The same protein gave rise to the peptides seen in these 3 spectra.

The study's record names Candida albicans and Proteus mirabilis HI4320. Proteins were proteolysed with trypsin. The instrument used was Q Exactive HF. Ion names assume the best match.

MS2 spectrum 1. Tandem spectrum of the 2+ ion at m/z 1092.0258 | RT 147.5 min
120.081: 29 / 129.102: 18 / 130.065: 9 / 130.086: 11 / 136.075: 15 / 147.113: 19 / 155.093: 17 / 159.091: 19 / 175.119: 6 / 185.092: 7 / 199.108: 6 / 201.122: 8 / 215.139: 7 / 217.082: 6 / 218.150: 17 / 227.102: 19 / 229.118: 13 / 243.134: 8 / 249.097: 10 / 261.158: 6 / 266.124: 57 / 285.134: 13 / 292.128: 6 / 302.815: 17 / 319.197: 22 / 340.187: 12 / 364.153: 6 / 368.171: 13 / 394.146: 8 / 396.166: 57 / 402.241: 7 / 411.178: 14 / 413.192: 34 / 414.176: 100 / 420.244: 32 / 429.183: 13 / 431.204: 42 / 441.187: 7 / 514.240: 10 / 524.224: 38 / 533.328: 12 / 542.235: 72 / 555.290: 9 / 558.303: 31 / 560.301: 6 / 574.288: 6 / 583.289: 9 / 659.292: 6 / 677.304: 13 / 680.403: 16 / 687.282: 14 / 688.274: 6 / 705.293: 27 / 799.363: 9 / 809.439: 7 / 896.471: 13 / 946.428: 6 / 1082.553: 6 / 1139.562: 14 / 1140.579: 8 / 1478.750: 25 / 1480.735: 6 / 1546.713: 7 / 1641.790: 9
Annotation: 147.11 -> y1, 218.15 -> y2, 319.20 -> y3, 420.24 -> y4, 533.33 -> y5, 680.40 -> y6, 809.44 -> y7, 896.47 -> y8, 1082.55 -> y9, 1139.56 -> y10, 1478.75 -> y13, 414.18 -> b3, 542.24 -> b4, 705.29 -> b5, 129.10 -> y1-H2O, 130.09 -> y1-NH3, 201.12 -> y2-NH3, 396.17 -> b3-H2O, 524.22 -> b4-H2O, 687.28 -> b5-H2O, 688.27 -> b5-NH3, 514.24 -> a4, 677.30 -> a5, 199.11 -> internal PE-CO, 215.14 -> internal LT, 217.08 -> internal SE, 227.10 -> internal PE, 243.13 -> internal EI, 261.16 -> internal FL, 266.12 -> internal HQ, 285.13 -> internal FH, 292.13 -> internal QY, 340.19 -> internal PEI, 413.19 -> internal FHQ, 583.29 -> internal PEIGW, 120.08 -> immonium F, 136.08 -> immonium Y, 159.09 -> immonium W
Interpretation: EFHQYPEIGWSEFLTTAK
Posterior probability: 99%

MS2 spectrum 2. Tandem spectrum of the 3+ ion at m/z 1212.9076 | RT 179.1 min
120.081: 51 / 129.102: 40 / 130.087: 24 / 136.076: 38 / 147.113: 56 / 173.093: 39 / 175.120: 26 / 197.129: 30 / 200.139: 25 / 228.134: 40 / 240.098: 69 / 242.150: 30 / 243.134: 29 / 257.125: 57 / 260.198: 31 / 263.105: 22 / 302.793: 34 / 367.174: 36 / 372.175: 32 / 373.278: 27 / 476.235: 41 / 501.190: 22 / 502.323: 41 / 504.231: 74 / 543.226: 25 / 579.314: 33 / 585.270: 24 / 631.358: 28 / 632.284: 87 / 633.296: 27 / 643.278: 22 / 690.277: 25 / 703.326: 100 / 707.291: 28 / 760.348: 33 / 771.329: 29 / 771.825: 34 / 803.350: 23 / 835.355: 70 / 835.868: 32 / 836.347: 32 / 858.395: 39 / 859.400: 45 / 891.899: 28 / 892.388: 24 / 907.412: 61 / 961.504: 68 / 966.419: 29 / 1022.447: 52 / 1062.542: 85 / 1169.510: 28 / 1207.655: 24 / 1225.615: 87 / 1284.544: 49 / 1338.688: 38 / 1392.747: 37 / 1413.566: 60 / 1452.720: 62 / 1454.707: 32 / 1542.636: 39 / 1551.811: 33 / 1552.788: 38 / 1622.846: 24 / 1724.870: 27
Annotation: 147.11 -> y1, 260.20 -> y2, 373.28 -> y3, 502.32 -> y4, 631.36 -> y5, 961.50 -> y8, 1062.54 -> y9, 1225.62 -> y10, 1338.69 -> y11, 1452.72 -> y12, 1551.81 -> y13, 1622.85 -> y14, 173.09 -> b2, 367.17 -> b4, 504.23 -> b5, 632.28 -> b6, 703.33 -> b7, 760.35 -> b8, 907.41 -> b9, 1022.45 -> b10, 1169.51 -> b11, 585.27 -> b11++, 1284.54 -> b12, 1413.57 -> b13, 707.29 -> b13++, 771.33 -> b14++, 835.36 -> b15++, 891.90 -> b16++, 129.10 -> y1-H2O, 130.09 -> y1-NH3, 476.24 -> a5, 200.14 -> internal NL-CO, 228.13 -> internal NL, 242.15 -> internal QL, 243.13 -> internal LE, 257.13 -> internal QQ, 372.18 -> internal LEE, 120.08 -> immonium F, 136.08 -> immonium Y, 771.83 -> b14++ 13C
Interpretation: TAGHHQAGFDFDEQQLMTAVNLYTGC[Carbamidomethyl]LEELLK
Posterior probability: 99%

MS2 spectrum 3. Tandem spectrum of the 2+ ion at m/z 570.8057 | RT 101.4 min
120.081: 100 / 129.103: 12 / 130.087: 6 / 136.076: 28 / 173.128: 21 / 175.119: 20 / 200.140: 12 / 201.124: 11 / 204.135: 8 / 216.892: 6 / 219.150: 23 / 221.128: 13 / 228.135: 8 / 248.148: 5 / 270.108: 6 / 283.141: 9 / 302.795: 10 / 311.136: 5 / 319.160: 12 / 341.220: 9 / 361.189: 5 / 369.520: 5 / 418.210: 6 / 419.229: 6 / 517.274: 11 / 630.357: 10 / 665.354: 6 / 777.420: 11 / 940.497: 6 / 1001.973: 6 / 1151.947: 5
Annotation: 175.12 -> y1, 361.19 -> y3, 418.21 -> y4, 517.27 -> y5, 630.36 -> y6, 777.42 -> y7, 940.50 -> y8, 201.12 -> b2, 173.13 -> a2, 228.14 -> internal VGA, 341.22 -> internal IVGA, 120.08 -> immonium F, 136.08 -> immonium Y
Interpretation: SLYFIVGADR
Posterior probability: 99%

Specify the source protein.
Probable aminohydrolase (PMI3674, B4EXM4, Proteus mirabilis).

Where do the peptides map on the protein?
EFHQYPEIGWSEFLTTAK (14-31), SLYFIVGADR (380-389), TAGHHQAGFDFDEQQLMTAVNLYTGCLEELLK (390-421).

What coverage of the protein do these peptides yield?
60 of 421 amino acid residues (14%).